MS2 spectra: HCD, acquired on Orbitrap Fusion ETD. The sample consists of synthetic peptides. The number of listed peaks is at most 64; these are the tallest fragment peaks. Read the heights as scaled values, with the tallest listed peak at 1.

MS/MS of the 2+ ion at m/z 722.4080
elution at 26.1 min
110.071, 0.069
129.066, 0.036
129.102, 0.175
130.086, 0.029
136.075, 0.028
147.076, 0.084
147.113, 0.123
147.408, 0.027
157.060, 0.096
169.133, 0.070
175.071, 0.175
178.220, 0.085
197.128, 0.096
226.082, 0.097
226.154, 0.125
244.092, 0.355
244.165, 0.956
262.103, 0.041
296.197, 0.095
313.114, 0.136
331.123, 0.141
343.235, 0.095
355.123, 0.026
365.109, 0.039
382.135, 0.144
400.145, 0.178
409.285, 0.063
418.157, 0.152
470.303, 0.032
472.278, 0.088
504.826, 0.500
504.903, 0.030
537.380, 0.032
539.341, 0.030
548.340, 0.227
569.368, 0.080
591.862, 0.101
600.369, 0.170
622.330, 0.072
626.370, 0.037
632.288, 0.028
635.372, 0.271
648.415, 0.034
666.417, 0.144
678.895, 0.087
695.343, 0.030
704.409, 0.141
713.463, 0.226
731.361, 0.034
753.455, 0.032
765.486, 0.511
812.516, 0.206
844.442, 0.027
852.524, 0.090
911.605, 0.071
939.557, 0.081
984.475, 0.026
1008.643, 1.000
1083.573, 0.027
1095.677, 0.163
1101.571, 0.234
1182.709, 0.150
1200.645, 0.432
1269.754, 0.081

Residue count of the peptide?
Residue count: 14.

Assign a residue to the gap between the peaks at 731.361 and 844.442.
Taking the difference yields 113.081, in agreement with leucine or isoleucine (L/I), residue mass 113.084.

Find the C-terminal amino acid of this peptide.
Lysine, symbol K.

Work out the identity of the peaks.
y9	1008.643
y2	244.165
y9 2+	504.826
b12	1200.645
b3-H2O	244.092
y12 2+	635.372
b11	1101.571
y10 2+	548.340
y6	713.463
y7	812.516
b2	175.071
y1-H2O	129.102
y5	600.369
y10	1095.677
b5-H2O	418.157
y11	1182.709
internal-PVVLKE	666.417
b4-H2O	331.123
y2-H2O	226.154
y1	147.113
y11 2+	591.862
internal-PV	197.128
b2-H2O	157.060
y3	343.235
internal-PVV	296.197
y4	472.278
y13 2+	678.895
a2	147.076
y12	1269.754
y8	911.605
internal-PV-CO	169.133
internal-PVVL	409.285
b3	262.103
y12-H2O 2+	626.370
b8	731.361
internal-PVVLK	537.380
internal-VLKE	470.303
y10-H2O 2+	539.341
y1-NH3	130.086
b7	632.288
b11-H2O	1083.573
b9	844.442

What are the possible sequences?
SSSSSPVVLKEVPK (confident)

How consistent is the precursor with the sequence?
The theoretical m/z is 722.4063, which gives an error of +2.3 ppm.